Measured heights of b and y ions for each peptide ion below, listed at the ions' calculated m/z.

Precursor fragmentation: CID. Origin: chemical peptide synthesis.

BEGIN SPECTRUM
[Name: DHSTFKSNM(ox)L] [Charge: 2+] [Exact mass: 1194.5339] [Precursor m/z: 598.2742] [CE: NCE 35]
253.093=76 (b2+)
279.137=5 (y2+)
294.624=1 (b5++)
304.657=2 (y5++)
340.125=13 (b3+)
393.180=2 (y3+)
441.173=8 (b4+)
459.209=2 (b8++)
472.231=2 (y8++)
480.212=11 (y4+)
532.727=52 (b9++)
540.761=54 (y9++)
588.241=7 (b5+)
608.307=14 (y5+)
716.336=7 (b6+)
755.376=24 (y6+)
803.368=2 (b7+)
856.423=45 (y7+)
917.411=7 (b8+)
943.455=100 (y8+)
1064.447=1 (b9+)
END SPECTRUM

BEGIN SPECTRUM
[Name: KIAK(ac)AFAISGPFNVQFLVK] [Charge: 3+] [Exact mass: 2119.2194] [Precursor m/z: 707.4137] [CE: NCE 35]
242.186=4 (b2+)
246.181=15 (y2+)
313.223=4 (b3+)
317.700=4 (y5++)
351.221=3 (b6++)
359.265=9 (y3+)
367.234=2 (y6++)
386.739=5 (b7++)
424.255=5 (y7++)
443.281=16 (b8++)
483.329=11 (b4+)
486.797=23 (b9++)
497.790=6 (y8++)
506.334=41 (y4+)
515.308=27 (b10++)
546.316=82 (y9++)
554.366=12 (b5+)
563.835=14 (b11++)
574.827=38 (y10++)
618.343=42 (y11++)
634.392=39 (y5+)
637.369=16 (b12++)
674.885=28 (y12++)
694.390=22 (b13++)
701.434=16 (b6+)
733.461=19 (y6+)
743.924=43 (b14++)
772.472=30 (b7+)
783.938=8 (y14++)
807.954=22 (b15++)
819.456=12 (y15++)
847.504=24 (y7+)
881.488=32 (b16++)
885.556=41 (b8+)
904.509=4 (y16++)
938.030=51 (b17++)
940.027=19 (y17++)
972.588=42 (b9+)
987.564=100 (b18++)
994.572=10 (y8+)
996.569=5 (y18++)
1029.609=41 (b10+)
1091.625=49 (y9+)
1126.662=2 (b11+)
1148.646=30 (y10+)
1235.678=22 (y11+)
1273.730=1 (b12+)
END SPECTRUM

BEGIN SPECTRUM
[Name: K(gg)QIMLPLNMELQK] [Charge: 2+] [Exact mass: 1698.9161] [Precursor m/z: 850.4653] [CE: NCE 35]
371.204=10 (b2+)
388.255=3 (y3+)
484.288=23 (b3+)
486.763=2 (y8++)
517.298=4 (y4+)
615.328=17 (b4+)
648.339=5 (y5+)
656.841=1 (b10++)
713.383=1 (b11++)
728.412=61 (b5+)
729.396=23 (y12++)
762.381=5 (y6+)
777.413=2 (b12++)
825.465=2 (b6+)
875.466=1 (y7+)
938.549=4 (b7+)
972.518=100 (y8+)
1052.592=2 (b8+)
1085.602=28 (y9+)
1183.633=3 (b9+)
1216.643=36 (y10+)
1312.675=3 (b10+)
1329.727=29 (y11+)
1425.759=3 (b11+)
1457.786=1 (y12+)
1553.818=2 (b12+)
END SPECTRUM

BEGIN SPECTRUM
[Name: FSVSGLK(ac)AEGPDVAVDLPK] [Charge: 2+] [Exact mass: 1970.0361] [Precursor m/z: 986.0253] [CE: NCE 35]
357.250=6 (y3+)
472.277=12 (y4+)
481.253=1 (b9++)
571.345=7 (y5+)
591.314=3 (b6+)
642.382=18 (y6+)
690.872=2 (y13++)
741.451=6 (y7+)
747.414=1 (y14++)
761.419=10 (b7+)
775.925=4 (y15++)
819.441=13 (y16++)
832.456=9 (b8+)
856.477=2 (y8+)
868.975=8 (y17++)
912.973=2 (b18++)
953.530=41 (y9+)
961.499=23 (b9+)
1010.552=100 (y10+)
1018.520=8 (b10+)
1139.594=57 (y11+)
1210.631=86 (y12+)
1230.600=4 (b12+)
1329.668=12 (b13+)
1380.737=40 (y13+)
1400.706=7 (b14+)
1493.821=4 (y14+)
1499.774=11 (b15+)
1550.842=8 (y15+)
1614.801=9 (b16+)
1637.875=2 (y16+)
1727.885=19 (b17+)
END SPECTRUM

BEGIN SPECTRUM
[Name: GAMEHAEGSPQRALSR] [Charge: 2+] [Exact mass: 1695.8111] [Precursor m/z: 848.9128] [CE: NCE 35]
262.151=1 (y2+)
375.235=4 (y3+)
435.674=1 (b9++)
446.272=11 (y4+)
486.273=6 (y9++)
526.208=14 (b5+)
586.313=7 (y11++)
597.245=19 (b6+)
602.373=4 (y5+)
626.280=6 (b12++)
654.842=100 (y12++)
661.799=6 (b13++)
718.341=13 (b14++)
719.363=9 (y13++)
726.288=48 (b7+)
730.432=1 (y6+)
761.857=10 (b15++)
783.309=7 (b8+)
784.884=20 (y14++)
820.402=10 (y15++)
827.485=21 (y7+)
870.341=7 (b9+)
914.517=2 (y8+)
967.394=2 (b10+)
971.538=45 (y9+)
1095.452=3 (b11+)
1100.581=2 (y10+)
1171.618=2 (y11+)
1251.553=9 (b12+)
1322.591=2 (b13+)
1435.675=3 (b14+)
1522.707=7 (b15+)
END SPECTRUM

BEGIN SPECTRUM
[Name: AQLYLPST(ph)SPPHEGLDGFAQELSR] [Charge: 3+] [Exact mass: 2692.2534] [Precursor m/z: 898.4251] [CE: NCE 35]
313.187=19 (b3+)
352.190=1 (y6++)
375.235=2 (y3+)
425.725=4 (y7++)
454.235=2 (y8++)
476.250=18 (b4+)
504.278=6 (y4+)
511.749=2 (y9++)
568.291=4 (y10++)
589.334=37 (b5+)
596.801=3 (y11++)
632.336=9 (y5+)
661.323=2 (y12++)
686.387=7 (b6+)
703.373=12 (y6+)
729.852=7 (y13++)
751.340=5 (b13++)
773.419=5 (b7+)
778.379=12 (y14++)
826.905=31 (y15++)
836.393=46 (b15++)
850.442=18 (y7+)
870.421=54 (y16++)
907.463=22 (y8+)
922.417=3 (b17++)
954.433=4 (b8+)
960.928=5 (y17++)
995.951=45 (b18++)
1004.444=100 (y18++)
1022.490=9 (y9+)
1031.469=3 (b19++)
1041.465=7 (b9+)
1052.970=75 (y19++)
1095.499=3 (b20++)
1109.512=28 (y20++)
1135.574=4 (y10+)
1138.518=2 (b10+)
1160.020=4 (b21++)
1191.044=79 (y21++)
1192.596=81 (y11+)
1216.562=4 (b22++)
1235.571=1 (b11+)
1247.586=52 (y22++)
1311.615=3 (y23++)
1321.638=2 (y12+)
1372.630=1 (b12+)
1555.750=2 (y14+)
1652.803=5 (y15+)
1739.835=2 (y16+)
END SPECTRUM

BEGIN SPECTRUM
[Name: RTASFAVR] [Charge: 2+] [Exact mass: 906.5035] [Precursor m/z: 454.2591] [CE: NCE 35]
175.119=74 (y1+)
208.616=2 (b4++)
246.650=2 (y4++)
258.156=9 (b2+)
274.187=4 (y2+)
282.150=1 (b5++)
290.166=2 (y5++)
317.669=6 (b6++)
325.685=3 (y6++)
329.193=4 (b3+)
345.224=15 (y3+)
367.203=10 (b7++)
376.208=3 (y7++)
416.225=15 (b4+)
492.293=6 (y4+)
563.294=24 (b5+)
579.325=19 (y5+)
634.331=68 (b6+)
650.362=33 (y6+)
733.399=100 (b7+)
751.410=63 (y7+)
END SPECTRUM

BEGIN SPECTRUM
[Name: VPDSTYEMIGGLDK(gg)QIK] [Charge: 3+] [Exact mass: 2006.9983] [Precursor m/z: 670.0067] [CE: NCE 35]
260.197=5 (y2+)
315.700=11 (y4++)
373.214=5 (y5++)
388.255=11 (y3+)
429.756=21 (y6++)
458.267=21 (y7++)
486.777=53 (y8++)
500.235=5 (b5+)
543.319=26 (y9++)
608.840=21 (y10++)
630.393=26 (y4+)
745.420=58 (y5+)
754.893=16 (y12++)
792.341=37 (b7+)
805.416=11 (y13++)
848.932=37 (y14++)
858.504=16 (y6+)
874.912=32 (b15++)
906.446=100 (y15++)
915.526=42 (y7+)
923.382=68 (b8+)
931.454=11 (b16++)
954.972=100 (y16++)
972.547=100 (y8+)
1036.466=32 (b9+)
1085.631=5 (y9+)
1093.487=11 (b10+)
1150.509=16 (b11+)
END SPECTRUM

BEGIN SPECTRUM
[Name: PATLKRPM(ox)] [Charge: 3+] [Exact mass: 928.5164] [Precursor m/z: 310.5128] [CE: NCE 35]
166.053=4 (y1+)
169.097=9 (b2+)
263.106=18 (y2+)
270.145=7 (b3+)
274.155=4 (y4++)
330.697=4 (y5++)
334.216=13 (b6++)
381.221=38 (y6++)
383.229=11 (b4+)
416.739=100 (y7++)
419.207=13 (y3+)
547.302=4 (y4+)
END SPECTRUM

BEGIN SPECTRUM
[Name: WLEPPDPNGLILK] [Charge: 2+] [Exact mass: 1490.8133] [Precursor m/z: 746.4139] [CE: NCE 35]
260.197=1 (y2+)
300.171=15 (b2+)
373.281=2 (y3+)
429.213=30 (b3+)
483.785=8 (y9++)
526.266=2 (b4+)
532.311=73 (y10++)
543.386=2 (y5+)
596.832=7 (y11++)
738.346=5 (b6+)
754.482=13 (y7+)
869.509=1 (y8+)
966.562=7 (y9+)
1063.615=100 (y10+)
1119.547=1 (b10+)
1192.657=18 (y11+)
1232.631=1 (b11+)
1345.715=1 (b12+)
END SPECTRUM

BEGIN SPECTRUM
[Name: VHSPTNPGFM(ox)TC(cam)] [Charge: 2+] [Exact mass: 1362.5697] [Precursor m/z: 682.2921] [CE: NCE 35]
237.135=3 (b2+)
280.096=5 (y2+)
324.167=12 (b3+)
427.132=5 (y3+)
469.230=2 (b9++)
522.267=11 (b5+)
574.200=4 (y4+)
593.271=11 (b11++)
631.221=3 (y5+)
636.310=93 (b6+)
728.274=100 (y6+)
733.363=3 (b7+)
790.384=7 (b8+)
842.317=11 (y7+)
937.453=10 (b9+)
1040.418=2 (y9+)
1084.488=14 (b10+)
1127.450=4 (y10+)
1185.536=10 (b11+)
END SPECTRUM

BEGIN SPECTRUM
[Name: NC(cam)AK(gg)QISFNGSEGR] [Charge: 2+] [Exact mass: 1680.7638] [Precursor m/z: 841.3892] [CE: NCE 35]
275.081=8 (b2+)
346.118=6 (b3+)
361.183=4 (y3+)
427.194=3 (y8++)
448.215=5 (y4+)
483.736=10 (y9++)
505.237=15 (y5+)
547.765=28 (y10++)
588.256=10 (b4+)
589.275=2 (b9++)
617.785=3 (b10++)
619.279=22 (y6+)
661.301=1 (b11++)
668.834=5 (y11++)
704.352=23 (y12++)
716.314=11 (b5+)
725.823=3 (b12++)
754.333=7 (b13++)
766.348=25 (y7+)
784.368=56 (y13++)
829.398=14 (b6+)
853.380=74 (y8+)
916.431=7 (b7+)
966.464=32 (y9+)
1063.499=9 (b8+)
1094.522=100 (y10+)
1177.542=5 (b9+)
1234.563=1 (b10+)
1321.595=2 (b11+)
1336.660=9 (y11+)
1407.698=8 (y12+)
1450.638=5 (b12+)
1507.659=2 (b13+)
END SPECTRUM